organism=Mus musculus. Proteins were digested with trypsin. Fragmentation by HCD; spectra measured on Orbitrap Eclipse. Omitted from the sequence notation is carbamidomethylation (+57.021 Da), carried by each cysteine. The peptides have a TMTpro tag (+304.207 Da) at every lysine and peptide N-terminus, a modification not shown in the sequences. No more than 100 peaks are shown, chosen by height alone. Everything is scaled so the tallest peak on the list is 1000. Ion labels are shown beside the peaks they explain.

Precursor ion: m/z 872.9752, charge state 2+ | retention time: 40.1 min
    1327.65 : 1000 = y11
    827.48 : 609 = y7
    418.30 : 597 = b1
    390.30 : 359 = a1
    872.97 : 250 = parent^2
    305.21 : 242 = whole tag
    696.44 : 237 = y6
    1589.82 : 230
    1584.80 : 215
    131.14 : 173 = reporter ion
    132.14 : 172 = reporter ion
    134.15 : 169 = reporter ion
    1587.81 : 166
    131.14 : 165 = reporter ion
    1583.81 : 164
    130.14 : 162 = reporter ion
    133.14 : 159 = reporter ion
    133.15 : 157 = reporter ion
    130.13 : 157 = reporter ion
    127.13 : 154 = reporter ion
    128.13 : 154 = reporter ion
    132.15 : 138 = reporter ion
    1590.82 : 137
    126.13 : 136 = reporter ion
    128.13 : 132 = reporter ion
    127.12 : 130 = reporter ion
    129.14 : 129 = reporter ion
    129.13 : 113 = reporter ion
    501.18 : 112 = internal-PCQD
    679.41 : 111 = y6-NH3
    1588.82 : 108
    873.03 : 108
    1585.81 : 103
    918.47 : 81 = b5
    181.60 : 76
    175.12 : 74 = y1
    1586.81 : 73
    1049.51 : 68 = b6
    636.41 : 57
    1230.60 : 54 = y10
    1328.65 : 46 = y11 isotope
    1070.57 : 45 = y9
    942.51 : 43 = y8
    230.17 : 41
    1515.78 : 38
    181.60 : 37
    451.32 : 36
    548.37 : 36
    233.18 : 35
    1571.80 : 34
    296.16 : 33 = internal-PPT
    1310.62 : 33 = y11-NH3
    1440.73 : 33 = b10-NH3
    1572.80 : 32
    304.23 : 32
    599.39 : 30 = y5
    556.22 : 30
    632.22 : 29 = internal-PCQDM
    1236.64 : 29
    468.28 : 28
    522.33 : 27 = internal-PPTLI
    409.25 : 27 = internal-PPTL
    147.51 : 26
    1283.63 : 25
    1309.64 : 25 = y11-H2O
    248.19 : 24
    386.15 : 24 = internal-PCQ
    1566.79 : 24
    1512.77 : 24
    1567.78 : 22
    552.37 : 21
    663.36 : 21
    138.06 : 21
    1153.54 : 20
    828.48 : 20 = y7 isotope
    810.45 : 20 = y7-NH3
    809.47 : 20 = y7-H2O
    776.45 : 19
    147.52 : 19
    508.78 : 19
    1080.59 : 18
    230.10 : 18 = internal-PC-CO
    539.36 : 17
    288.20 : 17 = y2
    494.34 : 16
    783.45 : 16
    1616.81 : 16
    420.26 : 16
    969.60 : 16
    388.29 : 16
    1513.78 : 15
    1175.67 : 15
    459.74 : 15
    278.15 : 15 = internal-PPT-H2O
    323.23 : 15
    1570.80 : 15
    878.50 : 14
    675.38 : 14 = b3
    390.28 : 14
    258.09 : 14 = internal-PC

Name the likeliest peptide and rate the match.
IPCQDMPPTLIR
Chance of being right: 99%

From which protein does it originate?
V-type proton ATPase subunit a (Tcirg1, Q91W06), residues 353 to 364.

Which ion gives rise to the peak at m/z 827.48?
The peak at m/z 827.48 is y7: the last 7 residues (MPPTLIR), charge 1+.

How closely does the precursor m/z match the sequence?
Since the calculated m/z is 872.9741, the error works out to +1.3 ppm.

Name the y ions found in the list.
y1, y2, y5, y6, y7, y8, y9, y10 and y11.